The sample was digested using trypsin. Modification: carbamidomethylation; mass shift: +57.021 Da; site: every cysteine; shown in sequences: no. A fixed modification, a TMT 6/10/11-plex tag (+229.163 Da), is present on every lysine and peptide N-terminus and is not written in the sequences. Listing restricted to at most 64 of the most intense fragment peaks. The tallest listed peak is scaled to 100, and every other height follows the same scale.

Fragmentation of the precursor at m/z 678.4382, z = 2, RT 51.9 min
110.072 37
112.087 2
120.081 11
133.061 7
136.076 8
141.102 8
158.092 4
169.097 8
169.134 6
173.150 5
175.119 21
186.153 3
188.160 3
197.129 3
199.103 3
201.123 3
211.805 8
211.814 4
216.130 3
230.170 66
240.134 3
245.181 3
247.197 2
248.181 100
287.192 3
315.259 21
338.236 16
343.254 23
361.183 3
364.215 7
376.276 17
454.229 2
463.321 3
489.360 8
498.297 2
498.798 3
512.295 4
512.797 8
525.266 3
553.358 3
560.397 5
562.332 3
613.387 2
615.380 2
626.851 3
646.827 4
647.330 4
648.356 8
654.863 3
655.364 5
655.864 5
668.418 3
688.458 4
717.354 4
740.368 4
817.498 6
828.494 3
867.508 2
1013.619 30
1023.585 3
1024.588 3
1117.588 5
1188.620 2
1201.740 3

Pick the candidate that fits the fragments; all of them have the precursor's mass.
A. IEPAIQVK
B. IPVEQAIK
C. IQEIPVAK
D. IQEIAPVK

Answer: B, IPVEQAIK. Matched b and y ions stand at 3 for A, 9 for B, 3 for C and 3 for D.

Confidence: confident, 99%
Identified fragments: whole tag 230.170 | y7 1013.619 | b1 343.254 | a1 315.259 | y1 376.276 | y2 489.360 | y5 817.498 | y3 560.397 | y4 688.458 | int. PVEQA 525.266 | y7-NH3++ 498.798 | b4 668.418 | b6 867.508 | int. PVEQ 454.229